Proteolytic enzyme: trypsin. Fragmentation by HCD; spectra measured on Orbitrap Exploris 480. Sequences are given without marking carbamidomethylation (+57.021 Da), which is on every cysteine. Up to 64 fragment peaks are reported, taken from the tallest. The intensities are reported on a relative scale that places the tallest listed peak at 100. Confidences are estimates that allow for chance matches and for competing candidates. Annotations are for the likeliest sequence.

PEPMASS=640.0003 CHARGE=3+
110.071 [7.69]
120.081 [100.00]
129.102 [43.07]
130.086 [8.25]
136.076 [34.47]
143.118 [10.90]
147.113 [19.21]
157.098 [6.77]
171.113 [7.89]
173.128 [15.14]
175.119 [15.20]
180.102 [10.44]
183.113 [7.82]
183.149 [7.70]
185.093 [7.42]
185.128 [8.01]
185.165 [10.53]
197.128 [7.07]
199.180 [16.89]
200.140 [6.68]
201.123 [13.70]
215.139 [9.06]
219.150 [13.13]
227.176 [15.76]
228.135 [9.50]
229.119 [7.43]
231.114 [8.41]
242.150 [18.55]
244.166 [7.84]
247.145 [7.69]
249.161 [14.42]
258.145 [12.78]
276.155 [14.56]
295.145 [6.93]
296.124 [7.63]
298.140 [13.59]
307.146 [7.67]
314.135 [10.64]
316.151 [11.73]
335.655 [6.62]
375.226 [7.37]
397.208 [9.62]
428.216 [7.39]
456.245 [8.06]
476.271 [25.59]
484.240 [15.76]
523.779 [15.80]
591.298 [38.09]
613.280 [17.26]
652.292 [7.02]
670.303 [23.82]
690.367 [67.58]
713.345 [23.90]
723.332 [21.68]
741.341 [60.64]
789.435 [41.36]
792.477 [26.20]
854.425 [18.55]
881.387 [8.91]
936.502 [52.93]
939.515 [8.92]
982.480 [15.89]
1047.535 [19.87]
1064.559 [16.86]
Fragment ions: 120.081 (immonium F); 129.102 (y1-H2O); 130.086 (y1-NH3); 143.118 (GL-CO internal); 147.113 (y1); 157.098 (a2); 171.113 (GL internal); 173.128 (TV-CO internal); 183.113 (TV-H2O internal); 185.093 (b2); 185.128 (AI internal); 201.123 (TV internal); 219.150 (FV-CO internal); 229.119 (VE internal); 242.150 (IQ internal); 247.145 (FV internal); 258.145 (y2-H2O); 276.155 (y2); 296.124 (b3-H2O); 298.140 (VDT-H2O internal); 314.135 (b3); 316.151 (VDT internal); 375.226 (y3); 456.245 (a5); 476.271 (y4); 484.240 (b5); 523.779 (y9-H2O 2+); 591.298 (y5); 613.280 (b6); 652.292 (b7-H2O); 670.303 (b7); 690.367 (y6); 713.345 (a8); 723.332 (b8-H2O); 741.341 (b8); 789.435 (y7); 854.425 (b9); 936.502 (y8); 982.480 (b10); 1047.535 (y9-NH3); 1064.559 (y9)
Proposed peptides: {"PSEGLEGAIQFVVDTVEK": "99%"}
PTMs: none; Formula: C85H136N20O30; Theoretical neutral mass: 1916.9731 Da; Precursor error: +3.1 ppm; Matched intensity: 77%; Cleavages seen: 15 of 17; Measured neutral mass: 1916.979 Da; Order taken from the database: P1-S2, G4-L5